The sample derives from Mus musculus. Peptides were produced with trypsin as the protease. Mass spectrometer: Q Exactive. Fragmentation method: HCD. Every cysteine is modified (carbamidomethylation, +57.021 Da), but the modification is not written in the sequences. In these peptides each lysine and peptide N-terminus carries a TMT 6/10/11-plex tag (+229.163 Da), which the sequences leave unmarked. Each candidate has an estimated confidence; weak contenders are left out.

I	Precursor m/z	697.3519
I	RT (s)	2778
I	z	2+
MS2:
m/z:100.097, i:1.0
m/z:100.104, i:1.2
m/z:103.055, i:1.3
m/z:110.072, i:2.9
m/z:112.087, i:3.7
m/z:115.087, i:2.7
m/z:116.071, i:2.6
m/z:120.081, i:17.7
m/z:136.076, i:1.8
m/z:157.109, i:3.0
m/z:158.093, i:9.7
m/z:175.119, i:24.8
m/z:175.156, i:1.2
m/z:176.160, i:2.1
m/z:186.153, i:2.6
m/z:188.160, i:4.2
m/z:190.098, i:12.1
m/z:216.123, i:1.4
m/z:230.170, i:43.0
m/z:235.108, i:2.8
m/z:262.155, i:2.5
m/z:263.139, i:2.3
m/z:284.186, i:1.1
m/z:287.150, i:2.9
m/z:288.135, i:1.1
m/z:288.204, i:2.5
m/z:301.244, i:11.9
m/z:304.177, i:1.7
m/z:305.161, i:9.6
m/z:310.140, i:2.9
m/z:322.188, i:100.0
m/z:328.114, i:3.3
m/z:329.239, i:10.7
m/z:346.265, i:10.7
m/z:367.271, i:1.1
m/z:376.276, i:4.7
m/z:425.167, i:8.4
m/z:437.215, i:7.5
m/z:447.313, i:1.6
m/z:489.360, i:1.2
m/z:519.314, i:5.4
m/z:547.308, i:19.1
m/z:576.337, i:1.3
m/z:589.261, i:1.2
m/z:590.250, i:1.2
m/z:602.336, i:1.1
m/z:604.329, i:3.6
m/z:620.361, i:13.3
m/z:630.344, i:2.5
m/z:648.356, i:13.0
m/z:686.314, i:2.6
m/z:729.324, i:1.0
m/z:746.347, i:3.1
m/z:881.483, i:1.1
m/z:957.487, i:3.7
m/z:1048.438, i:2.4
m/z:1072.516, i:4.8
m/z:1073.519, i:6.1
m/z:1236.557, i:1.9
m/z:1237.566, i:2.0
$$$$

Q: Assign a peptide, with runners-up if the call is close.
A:
1. VW[Dioxidation]TPPDDFR [90%]

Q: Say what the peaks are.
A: 175.119 [y1] | 322.188 [y2] | 437.215 [y3] | 746.347 [y6] | 329.239 [b1] | 547.308 [b2] | 648.356 [b3] | 957.487 [b6] | 1072.516 [b7] | 157.109 [y1-H2O] | 158.093 [y1-NH3] | 304.177 [y2-H2O] | 305.161 [y2-NH3] | 729.324 [y6-NH3] | 1048.438 [y8-NH3] | 630.344 [b3-H2O] | 301.244 [a1] | 519.314 [a2] | 620.361 [a3] | 310.140 [int PPD] | 328.114 [int PDD] | 425.167 [int PPDD] | 112.087 [immonium R-NH3] | 120.081 [immonium F] | 230.170 [cleaved tag] | 1073.519 [b7 M+1]

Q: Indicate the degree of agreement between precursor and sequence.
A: theoretical_mz=697.3511; error=+1.1 ppm.

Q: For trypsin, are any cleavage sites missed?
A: It has none.

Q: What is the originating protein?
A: Large ribosomal subunit protein uL13m (Mrpl13, Q9D1P0), residues 169 to 177.